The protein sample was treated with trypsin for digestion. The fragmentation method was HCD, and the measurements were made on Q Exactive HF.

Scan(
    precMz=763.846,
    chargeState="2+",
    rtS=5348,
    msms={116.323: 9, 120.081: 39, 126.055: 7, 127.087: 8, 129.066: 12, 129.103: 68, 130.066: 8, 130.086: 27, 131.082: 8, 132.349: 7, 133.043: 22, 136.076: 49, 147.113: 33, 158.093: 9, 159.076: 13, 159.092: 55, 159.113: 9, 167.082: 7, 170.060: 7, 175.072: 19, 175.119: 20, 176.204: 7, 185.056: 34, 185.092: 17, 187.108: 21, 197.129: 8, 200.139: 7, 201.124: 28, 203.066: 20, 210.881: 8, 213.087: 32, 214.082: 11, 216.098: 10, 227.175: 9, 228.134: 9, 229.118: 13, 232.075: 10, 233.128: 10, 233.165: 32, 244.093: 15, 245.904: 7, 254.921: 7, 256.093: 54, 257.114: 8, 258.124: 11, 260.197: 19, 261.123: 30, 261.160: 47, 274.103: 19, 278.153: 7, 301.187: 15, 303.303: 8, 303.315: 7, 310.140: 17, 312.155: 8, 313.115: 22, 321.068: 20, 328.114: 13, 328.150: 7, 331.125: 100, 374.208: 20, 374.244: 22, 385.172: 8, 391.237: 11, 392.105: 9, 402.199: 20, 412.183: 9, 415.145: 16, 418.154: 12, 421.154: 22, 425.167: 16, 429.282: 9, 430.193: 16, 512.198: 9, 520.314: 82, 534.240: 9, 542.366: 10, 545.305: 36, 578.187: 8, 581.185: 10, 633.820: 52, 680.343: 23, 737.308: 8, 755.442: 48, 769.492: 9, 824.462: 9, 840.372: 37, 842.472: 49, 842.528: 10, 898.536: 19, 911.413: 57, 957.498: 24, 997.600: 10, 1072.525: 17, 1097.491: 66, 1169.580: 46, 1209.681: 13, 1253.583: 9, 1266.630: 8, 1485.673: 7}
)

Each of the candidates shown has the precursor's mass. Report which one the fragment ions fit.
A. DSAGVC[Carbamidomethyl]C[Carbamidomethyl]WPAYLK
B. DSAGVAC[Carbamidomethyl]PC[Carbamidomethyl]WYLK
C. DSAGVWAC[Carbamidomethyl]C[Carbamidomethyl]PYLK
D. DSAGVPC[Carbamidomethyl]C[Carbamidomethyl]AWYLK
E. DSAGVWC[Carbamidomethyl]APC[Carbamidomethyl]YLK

The answer is C.

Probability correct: 99%
Fragment matches: y1-H2O 129.103, y1-NH3 130.086, immonium C(cam) 133.043, immonium Y 136.076, y1 147.113, immonium W 159.092, a2 175.072, b2-H2O 185.056, b2 203.066, SAG internal 216.098, AGV internal 228.134, b3-H2O 256.093, y2 260.197, b3 274.103, b4-H2O 313.115, b4 331.125, PYL internal 374.208, AC[Carbamidomethyl]C[Carbamidomethyl] internal 392.105, a5 402.199, b5-H2O 412.183, WAC[Carbamidomethyl] internal 418.154, C[Carbamidomethyl]PY internal 421.154, b5 430.193, y4 520.314, C[Carbamidomethyl]PYL internal 534.240, WAC[Carbamidomethyl]C[Carbamidomethyl] internal 578.187, C[Carbamidomethyl]C[Carbamidomethyl]PY internal 581.185, y5 680.343, y6 840.372, y7 911.413, y8 1097.491, y10 1253.583
Further peaks fit a co-eluting peptide: LFPPDDSPLPVSSR (2+, m/z 763.90): y1 175.119, b2 261.160, y5 545.305, y7 755.442, y8 842.472, y9 957.498, y10 1072.525, y11 1169.580, y12 1266.630